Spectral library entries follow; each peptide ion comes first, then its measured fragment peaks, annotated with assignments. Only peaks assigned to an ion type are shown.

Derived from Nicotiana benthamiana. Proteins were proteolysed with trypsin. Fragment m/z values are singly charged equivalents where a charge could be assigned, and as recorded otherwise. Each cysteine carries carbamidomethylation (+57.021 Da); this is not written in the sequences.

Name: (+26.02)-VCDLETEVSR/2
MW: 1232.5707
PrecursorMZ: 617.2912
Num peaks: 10
102.05 15 immonium E
175.12 24 y(1)
258.13 45 a(2)
286.12 24 b(2)
401.15 41 b(3)
514.23 10 b(4)
591.31 31 y(5)
720.35 40 y(6)
833.44 25 y(7)
948.46 100 y(8)
Certainty: 85%

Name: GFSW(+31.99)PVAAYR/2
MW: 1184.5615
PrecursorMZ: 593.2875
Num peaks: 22
120.08 10 immonium F
136.08 4 immonium Y
143.12 3 internal VA-CO
171.11 5 internal VA
175.12 7 y(1)
177.10 15 a(2)
205.10 11 b(2)
235.11 3 internal FS
242.15 2 internal VAA
274.12 2 b(3)-H2O
288.10 5 internal SW(+31.99)-H2O
292.13 8 b(3)
306.11 15 internal SW(+31.99)
338.18 2 y(2)
409.22 2 y(3)
480.26 5 y(4)
492.19 3 b(4)-H2O
579.32 3 y(5)
659.35 2 y(6)-NH3
676.38 100 y(6)
894.44 2 y(7)
981.48 5 y(8)
Certainty: 90%

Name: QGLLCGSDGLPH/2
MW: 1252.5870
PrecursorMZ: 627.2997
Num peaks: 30
101.07 6 a(1)
110.07 8 immonium H
133.04 7 immonium C(cam)
156.08 18 y(1)
158.09 4 a(2)
168.08 4 b(2)-H2O
169.06 5 b(2)-NH3
186.09 27 b(2)
235.12 26 y(2)-H2O
253.13 100 y(2)
271.18 4 a(3)
274.12 3 internal LC
281.16 5 b(3)-H2O
282.14 10 b(3)-NH3
299.17 40 b(3)
394.24 4 b(4)-H2O
395.23 11 b(4)-NH3
412.25 7 b(4)
423.23 11 y(4)
538.26 4 y(5)
572.29 4 b(5)
625.29 4 y(6)
682.31 34 y(7)
813.35 4 b(8)-H2O
842.35 58 y(8)
870.37 11 b(9)-H2O
955.43 33 y(9)
983.46 24 b(10)-H2O
1068.52 6 y(10)
1125.53 5 y(11)
Certainty: 99%